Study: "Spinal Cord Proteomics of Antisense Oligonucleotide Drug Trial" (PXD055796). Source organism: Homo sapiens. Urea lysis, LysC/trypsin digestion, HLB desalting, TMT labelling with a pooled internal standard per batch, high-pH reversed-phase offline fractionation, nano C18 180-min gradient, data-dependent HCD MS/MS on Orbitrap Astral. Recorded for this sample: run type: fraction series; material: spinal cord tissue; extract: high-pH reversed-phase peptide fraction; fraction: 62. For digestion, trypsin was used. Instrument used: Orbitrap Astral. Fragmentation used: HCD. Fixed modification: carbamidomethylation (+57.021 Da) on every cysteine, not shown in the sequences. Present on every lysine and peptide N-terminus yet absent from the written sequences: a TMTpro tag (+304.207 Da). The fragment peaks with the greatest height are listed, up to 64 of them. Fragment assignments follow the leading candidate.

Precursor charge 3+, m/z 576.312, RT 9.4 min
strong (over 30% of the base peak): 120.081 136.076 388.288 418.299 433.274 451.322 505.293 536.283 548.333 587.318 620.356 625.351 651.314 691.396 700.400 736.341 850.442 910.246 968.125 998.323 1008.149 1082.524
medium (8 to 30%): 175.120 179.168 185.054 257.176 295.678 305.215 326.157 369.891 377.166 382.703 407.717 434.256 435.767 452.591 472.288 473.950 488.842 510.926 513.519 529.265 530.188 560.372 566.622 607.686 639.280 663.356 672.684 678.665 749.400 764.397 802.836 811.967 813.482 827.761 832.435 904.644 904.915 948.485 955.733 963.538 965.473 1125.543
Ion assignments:
y1+ +R 175.12
y4+ +IM(ox)T 536.28
y5+ +D 651.31
y5++ 326.16
y6+ +I 764.40
y6++ 382.70
b1+ +L 418.30
b3+ +SD 620.36
b4+ +E 749.40
b5+ +T 850.44
b6+ +L 963.54
y4-CH4SO+ 472.29
y5-CH4SO+ 587.32
y6-CH4SO+ 700.40
y7-CH4SO+ 813.48
b5-H2O+ 832.44
cleaved tag 305.22
Best hit: LSDETLIDIM(ox)TR (confident, 99%)
PTMs: oxidation on M10; Formula: C67[13C]7H128N16[15N]2O26S; Matched intensity: 30%; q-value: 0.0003; Protein: Hexokinase-1 (HK1, P19367); Position in protein: 31-42; Species: Homo sapiens; Neutral mass: 1725.914 Da